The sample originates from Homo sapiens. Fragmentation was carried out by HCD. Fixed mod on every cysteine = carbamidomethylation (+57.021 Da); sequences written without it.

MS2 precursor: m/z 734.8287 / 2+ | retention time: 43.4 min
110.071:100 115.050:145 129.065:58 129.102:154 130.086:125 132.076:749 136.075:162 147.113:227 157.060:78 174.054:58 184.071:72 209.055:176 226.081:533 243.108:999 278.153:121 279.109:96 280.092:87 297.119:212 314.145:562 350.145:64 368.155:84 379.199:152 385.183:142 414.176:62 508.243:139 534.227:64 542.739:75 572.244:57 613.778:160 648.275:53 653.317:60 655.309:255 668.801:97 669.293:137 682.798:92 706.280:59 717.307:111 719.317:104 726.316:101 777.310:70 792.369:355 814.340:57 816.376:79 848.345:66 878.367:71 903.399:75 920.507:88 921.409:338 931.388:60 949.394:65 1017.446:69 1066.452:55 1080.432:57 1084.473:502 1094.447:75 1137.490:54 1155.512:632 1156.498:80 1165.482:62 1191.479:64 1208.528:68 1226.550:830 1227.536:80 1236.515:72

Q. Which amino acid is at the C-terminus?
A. The residue is lysine (K).

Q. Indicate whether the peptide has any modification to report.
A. None to report.

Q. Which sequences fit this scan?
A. NQAAYEHFETMK (confidence 0.99)

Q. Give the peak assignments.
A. 110.071 is imm H | 129.102 is y1-18 | 130.086 is y1-17 | 136.075 is imm Y | 147.113 is y1 | 226.081 is b2-17 | 243.108 is b2 | 278.153 is y2 | 297.119 is b3-17 | 314.145 is b3 | 368.155 is b4-17 | 379.199 is y3 | 385.183 is b4 | 414.176 is int EHF | 508.243 is y4 | 534.227 is y8-17^2+ | 542.739 is y8^2+ | 613.778 is y10^2+ | 655.309 is y5 | 668.801 is y11-18^2+ | 669.293 is y11-17^2+ | 726.316 is parent-17^2+ | 792.369 is y6 | 814.340 is b7 | 903.399 is y7-18 | 921.409 is y7 | 1084.473 is y8 | 1137.490 is y9-18 | 1155.512 is y9 | 1208.528 is y10-18 | 1226.550 is y10